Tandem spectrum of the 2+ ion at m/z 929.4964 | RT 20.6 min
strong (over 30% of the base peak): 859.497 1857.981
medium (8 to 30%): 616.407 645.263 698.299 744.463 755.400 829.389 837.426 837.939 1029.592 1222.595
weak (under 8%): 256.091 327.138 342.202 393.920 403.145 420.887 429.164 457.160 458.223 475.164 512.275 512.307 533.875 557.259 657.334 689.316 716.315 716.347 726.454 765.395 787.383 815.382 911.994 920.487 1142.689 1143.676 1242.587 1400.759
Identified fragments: 616.407 y5, 744.463 y6, 859.497 y7, 1029.592 y9, 1142.689 y10, 1400.759 y12, 765.395 y13++, 837.426 y15++, 458.223 b5, 716.315 b7, 829.389 b8, 1242.587 b12, 726.454 y6-H2O, 698.299 b7-H2O, 920.487 p-H2O++, 1857.981 p, 342.202 EIV internal, 403.145 GSEE internal, 475.164 SEEE internal
ID: LAGSEEEIVADQELVKK
Probability correct: 0.99
Chemical formula: C80H136N20O30
Precursor mass error: +2.8 ppm
Intensity explained: 69%
Cleavages seen: 8 of 16
Neutral mass: 1856.978 Da
Residues whose order the peaks leave open: L1-A2, G3-S4, V9-A10, E13-K17

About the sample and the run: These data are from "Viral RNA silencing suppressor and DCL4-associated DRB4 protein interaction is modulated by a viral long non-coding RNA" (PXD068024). The sample material stems from Nicotiana benthamiana. Sample details: material: leaf; treatment: TurboID-EYFP-p14 (bait); extract: streptavidin enrichment of biotinylated proteins; dose: 200 µM biotin; time: 40 h post-infiltration plus 6 h biotin; method: timsTOF Pro 2, DDA. Proteolysis was carried out with trypsin.